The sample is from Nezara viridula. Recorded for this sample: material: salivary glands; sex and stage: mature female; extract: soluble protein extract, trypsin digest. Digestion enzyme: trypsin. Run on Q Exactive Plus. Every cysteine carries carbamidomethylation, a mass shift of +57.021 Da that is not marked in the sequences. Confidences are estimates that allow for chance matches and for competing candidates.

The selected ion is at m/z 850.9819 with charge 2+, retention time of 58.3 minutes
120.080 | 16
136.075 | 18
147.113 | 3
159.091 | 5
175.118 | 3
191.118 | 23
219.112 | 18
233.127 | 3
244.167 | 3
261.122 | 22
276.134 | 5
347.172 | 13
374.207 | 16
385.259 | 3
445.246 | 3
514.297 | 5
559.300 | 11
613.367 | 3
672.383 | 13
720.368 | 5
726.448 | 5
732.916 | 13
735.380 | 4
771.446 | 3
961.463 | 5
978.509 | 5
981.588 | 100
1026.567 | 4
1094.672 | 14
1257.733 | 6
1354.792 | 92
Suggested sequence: AFQPYLPLVIGPVMR (confidence 99%)
Monoisotopic mass: 1699.9484 Da
Precursor mass error: +0.5 ppm
Source protein: TOG domain-containing protein (NEZAVI_LOCUS12259, A0A9P0HL07)
Organism: Nezara viridula
Neutral mass: 1699.949 Da
Order not fixed by the main ion series: A1-F2, P7-L8, G11-M14
Peak annotations:
F immonium	120.08
Y immonium	136.08
y1	175.12
a2	191.12
b2	219.11
internal PY-CO	233.13
internal PY	261.12
internal FQ	276.13
b3	347.17
internal PYL	374.21
y5	559.30
y6	672.38
b6	720.37
y7	771.45
y9	981.59
y10	1094.67
y11	1257.73
y12	1354.79